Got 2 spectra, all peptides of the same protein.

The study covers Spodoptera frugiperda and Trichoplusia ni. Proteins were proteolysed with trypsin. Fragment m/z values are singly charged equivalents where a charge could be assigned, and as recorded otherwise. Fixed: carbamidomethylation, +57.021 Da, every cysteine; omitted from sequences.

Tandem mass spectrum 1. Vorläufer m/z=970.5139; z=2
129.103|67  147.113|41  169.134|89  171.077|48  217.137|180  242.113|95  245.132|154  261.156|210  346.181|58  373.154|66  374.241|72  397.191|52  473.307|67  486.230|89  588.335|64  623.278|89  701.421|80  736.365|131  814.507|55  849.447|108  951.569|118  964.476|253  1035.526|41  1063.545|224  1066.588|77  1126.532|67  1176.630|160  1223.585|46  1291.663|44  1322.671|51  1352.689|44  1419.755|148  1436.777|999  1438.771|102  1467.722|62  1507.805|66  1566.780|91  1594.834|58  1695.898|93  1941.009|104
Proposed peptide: LMTSAPSSVDHIIDVINK - 99%
Labelled peaks: y1-18 = 129.10; y1 = 147.11; a2 = 217.14; b2 = 245.13; y2 = 261.16; b3 = 346.18; y3 = 374.24; y4 = 473.31; y5 = 588.34; int PSSVDH = 623.28; y6 = 701.42; y7 = 814.51; y8 = 951.57; y9 = 1066.59; b11 = 1126.53; b13 = 1352.69; y13-17 = 1419.76; y13 = 1436.78; b14 = 1467.72; y14 = 1507.81; b15 = 1566.78; y15 = 1594.83; y16 = 1695.90

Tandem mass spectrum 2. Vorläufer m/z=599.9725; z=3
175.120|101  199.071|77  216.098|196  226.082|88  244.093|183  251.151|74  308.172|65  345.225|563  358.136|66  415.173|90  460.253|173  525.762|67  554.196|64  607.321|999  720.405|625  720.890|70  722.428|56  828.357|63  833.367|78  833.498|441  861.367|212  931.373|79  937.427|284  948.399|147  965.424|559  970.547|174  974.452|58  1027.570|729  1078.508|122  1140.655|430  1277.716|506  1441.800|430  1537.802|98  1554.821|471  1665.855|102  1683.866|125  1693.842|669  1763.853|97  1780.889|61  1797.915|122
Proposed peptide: NENYHLGHLIFDGLR - 99%
Labelled peaks: y1 = 175.12; a2 = 216.10; b2-18 = 226.08; b2 = 244.09; int HL = 251.15; int HLG = 308.17; y3 = 345.23; b3 = 358.14; int NYH = 415.17; y4 = 460.25; y5 = 607.32; y6 = 720.41; y12^2 = 720.89; b7 = 828.36; a8 = 937.43; b8-17 = 948.40; b8 = 965.42; y8 = 970.55; y9 = 1027.57; b9 = 1078.51; y10 = 1140.66; y11 = 1277.72; y13-17 = 1537.80; y13 = 1554.82; y14-18 = 1665.86; y14 = 1683.87; parent = 1797.92

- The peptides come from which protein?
  Luciferin 4-monooxygenase-like (LOC113493425, A0A7E5VFZ4, Trichoplusia ni).

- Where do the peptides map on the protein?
  NENYHLGHLIFDGLR (10-24), LMTSAPSSVDHIIDVINK (252-269).

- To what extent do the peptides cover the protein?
  6% (33 of 534 residues).